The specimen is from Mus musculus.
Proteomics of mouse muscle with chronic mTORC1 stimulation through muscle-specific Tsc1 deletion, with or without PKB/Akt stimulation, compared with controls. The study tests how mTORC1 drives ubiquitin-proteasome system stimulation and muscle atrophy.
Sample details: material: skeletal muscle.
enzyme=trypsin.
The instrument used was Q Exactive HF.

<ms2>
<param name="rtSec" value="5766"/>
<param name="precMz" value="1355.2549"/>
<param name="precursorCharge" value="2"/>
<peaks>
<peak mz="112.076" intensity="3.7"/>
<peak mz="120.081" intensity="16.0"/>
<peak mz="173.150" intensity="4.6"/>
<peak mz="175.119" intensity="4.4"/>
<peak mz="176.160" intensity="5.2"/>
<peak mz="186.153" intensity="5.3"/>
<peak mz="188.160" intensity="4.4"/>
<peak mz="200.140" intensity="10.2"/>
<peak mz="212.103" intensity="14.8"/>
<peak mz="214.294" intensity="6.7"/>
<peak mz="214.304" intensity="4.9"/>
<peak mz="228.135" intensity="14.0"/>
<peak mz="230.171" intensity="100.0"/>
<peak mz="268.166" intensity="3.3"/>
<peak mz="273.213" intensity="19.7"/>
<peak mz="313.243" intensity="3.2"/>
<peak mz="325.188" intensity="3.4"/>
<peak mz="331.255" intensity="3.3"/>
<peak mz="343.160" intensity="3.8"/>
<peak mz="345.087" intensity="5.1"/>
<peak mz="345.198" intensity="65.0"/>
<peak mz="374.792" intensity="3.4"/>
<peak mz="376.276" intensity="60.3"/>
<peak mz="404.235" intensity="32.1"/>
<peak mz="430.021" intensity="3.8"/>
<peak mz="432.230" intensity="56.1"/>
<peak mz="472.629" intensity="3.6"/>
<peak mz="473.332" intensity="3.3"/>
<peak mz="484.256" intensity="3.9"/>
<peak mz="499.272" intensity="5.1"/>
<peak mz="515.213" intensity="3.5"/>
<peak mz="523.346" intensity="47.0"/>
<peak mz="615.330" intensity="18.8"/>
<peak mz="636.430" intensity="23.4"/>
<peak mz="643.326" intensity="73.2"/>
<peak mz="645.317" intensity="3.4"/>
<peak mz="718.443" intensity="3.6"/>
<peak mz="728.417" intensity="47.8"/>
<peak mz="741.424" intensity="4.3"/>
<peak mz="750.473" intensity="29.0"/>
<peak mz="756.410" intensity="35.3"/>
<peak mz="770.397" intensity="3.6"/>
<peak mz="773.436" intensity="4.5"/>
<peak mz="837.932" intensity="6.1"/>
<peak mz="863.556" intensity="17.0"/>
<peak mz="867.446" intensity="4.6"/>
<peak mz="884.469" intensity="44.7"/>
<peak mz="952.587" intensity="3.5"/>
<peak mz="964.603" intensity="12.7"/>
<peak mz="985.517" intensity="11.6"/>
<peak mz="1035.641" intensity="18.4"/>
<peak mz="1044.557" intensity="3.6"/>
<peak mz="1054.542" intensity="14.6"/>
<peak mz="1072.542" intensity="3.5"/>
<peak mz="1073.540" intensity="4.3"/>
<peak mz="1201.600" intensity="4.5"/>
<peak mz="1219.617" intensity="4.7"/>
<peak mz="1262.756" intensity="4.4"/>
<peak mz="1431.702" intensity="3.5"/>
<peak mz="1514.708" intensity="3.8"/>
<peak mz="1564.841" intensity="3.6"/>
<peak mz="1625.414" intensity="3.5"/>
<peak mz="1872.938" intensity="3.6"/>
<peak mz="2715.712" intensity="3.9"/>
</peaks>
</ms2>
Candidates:
1) (tmt)-DSPNIQTSFLDNIATLNIFK(tmt)	0.99
Formula: C117[13C]8H199N27[15N]2O37 | Theoretical neutral mass: 2708.4791 Da | Precursor error: +6.0 ppm | Cleavages seen: 15 of 19 | From protein: Titin (Ttn, A2ASS6) | Protein positions: 8987-9006 | Species: Mus musculus | Precursor neutral mass: 2708.495 Da
Labelled peaks:
- imm(F), 120.08
- NI-CO internal, 200.14
- PN internal, 212.10
- NI internal, 228.14
- intact tag, 230.17
- PNI internal, 325.19
- LDN internal, 343.16
- b(1), 345.20
- y(1), 376.28
- a(2), 404.24
- b(2), 432.23
- y(2), 523.35
- a(4), 615.33
- y(3), 636.43
- b(4), 643.33
- a(5), 728.42
- y(4), 750.47
- b(5), 756.41
- y(5), 863.56
- b(6)-NH3, 867.45
- b(6), 884.47
- y(6), 964.60
- b(7), 985.52
- y(7), 1035.64
- a(8), 1044.56
- b(8)-H2O, 1054.54
- b(8), 1072.54
- b(8) isotope, 1073.54
- b(9)-H2O, 1201.60
- b(9), 1219.62